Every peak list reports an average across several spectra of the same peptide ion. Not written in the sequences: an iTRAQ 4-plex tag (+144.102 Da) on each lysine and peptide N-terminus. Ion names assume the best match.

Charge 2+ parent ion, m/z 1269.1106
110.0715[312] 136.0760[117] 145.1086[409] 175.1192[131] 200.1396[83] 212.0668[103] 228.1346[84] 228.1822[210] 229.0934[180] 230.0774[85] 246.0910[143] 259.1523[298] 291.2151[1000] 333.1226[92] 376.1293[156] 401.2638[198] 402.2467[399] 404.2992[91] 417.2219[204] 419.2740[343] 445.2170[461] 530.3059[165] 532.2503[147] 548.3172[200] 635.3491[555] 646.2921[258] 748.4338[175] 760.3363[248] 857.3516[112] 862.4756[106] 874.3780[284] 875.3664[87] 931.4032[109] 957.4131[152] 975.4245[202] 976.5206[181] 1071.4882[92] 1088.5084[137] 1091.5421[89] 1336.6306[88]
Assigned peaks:
| m/z | ion |
|---|---|
| 145.1086 | cleaved tag |
| 200.1396 | int(LN-CO) |
| 228.1346 | int(LN) |
| 229.0934 | int(NN) |
| 230.0774 | int(DN) |
| 246.0910 | int(NM) |
| 259.1523 | b1 |
| 291.2151 | y1 |
| 401.2638 | y2-H2O |
| 402.2467 | y2-NH3 |
| 417.2219 | a3 |
| 419.2740 | y2 |
| 445.2170 | b3 |
| 530.3059 | y3-H2O |
| 532.2503 | b4 |
| 548.3172 | y3 |
| 635.3491 | y4 |
| 646.2921 | b5 |
| 748.4338 | y5 |
| 760.3363 | b6 |
| 857.3516 | b7-NH3 |
| 862.4756 | y6 |
| 874.3780 | b7 |
| 875.3664 | b7 isotope |
| 957.4131 | b8-H2O |
| 975.4245 | b8 |
| 976.5206 | y7 |
| 1071.4882 | b9-NH3 |
| 1088.5084 | b9 |
| 1091.5421 | y8 |
| 1336.6306 | y10 |
Putative peptide: NGESNNNTLLNMDNNLSEQK, probability 0.99
Mods: only the fixed ones
Theoretical neutral mass: 2536.2067 Da
Intensity explained: 84%
Backbone bonds with an ion: 17 of 19

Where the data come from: The biological source of the sample is Plasmodium falciparum. Dissociation method: HCD.